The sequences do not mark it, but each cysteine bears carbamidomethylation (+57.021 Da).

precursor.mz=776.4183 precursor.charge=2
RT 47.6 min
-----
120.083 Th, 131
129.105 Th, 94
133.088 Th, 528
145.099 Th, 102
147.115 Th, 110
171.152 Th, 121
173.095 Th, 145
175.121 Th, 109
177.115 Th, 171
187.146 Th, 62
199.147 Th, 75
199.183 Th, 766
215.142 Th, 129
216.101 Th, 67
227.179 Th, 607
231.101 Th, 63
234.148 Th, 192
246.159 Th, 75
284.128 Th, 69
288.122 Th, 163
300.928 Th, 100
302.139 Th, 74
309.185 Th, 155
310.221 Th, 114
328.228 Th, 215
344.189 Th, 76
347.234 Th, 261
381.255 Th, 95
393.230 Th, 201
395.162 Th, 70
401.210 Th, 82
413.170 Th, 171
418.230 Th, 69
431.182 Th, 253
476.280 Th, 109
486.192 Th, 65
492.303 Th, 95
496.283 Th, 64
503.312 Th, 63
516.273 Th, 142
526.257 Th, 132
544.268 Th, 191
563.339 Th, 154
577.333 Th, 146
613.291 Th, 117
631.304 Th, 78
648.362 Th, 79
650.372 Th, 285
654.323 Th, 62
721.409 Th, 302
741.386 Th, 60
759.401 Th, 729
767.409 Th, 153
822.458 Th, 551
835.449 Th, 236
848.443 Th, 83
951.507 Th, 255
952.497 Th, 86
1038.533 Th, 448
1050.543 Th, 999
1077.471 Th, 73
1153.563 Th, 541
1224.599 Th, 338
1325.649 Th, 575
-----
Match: ILTADSETASAVFAR - very high, 99%
Modifications: none
Cleavages seen: 13 of 14
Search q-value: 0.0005
Source protein: HIT family protein (hinT, A0A1D2KB85)
Residues: 52-66
Organism: Brochothrix thermosphacta
Precursor neutral mass: 1550.822 Da
Residues the ladder does not order: none
Annotation:
immonium F	120.083
int TA-28	145.099
int TA	173.095
y(1)	175.121
int LT-28	187.146
a(2)	199.183
int LT	215.142
b(2)	227.179
int ET	231.101
y(2)	246.159
int ETA-18	284.128
int TAD	288.122
int ETA	302.139
b(3)-18	310.221
b(3)	328.228
b(4)-18	381.255
y(3)	393.230
int LTAD	401.210
y(4)	492.303
b(5)-18	496.283
y(5)	563.339
y(6)	650.372
y(13)-18^2+	654.323
y(7)	721.409
p-18^2+	767.409
y(8)	822.458
y(9)	951.507
y(10)	1038.533
y(11)	1153.563
y(12)	1224.599
y(13)	1325.649

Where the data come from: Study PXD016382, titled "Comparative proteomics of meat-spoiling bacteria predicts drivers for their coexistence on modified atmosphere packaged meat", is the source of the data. Sample conditions: material: bacterial cells; medium: meat simulation medium; time: exponential growth phase. For digestion, trypsin was used. Which instrument and fragmentation? Q Exactive HF-X and HCD.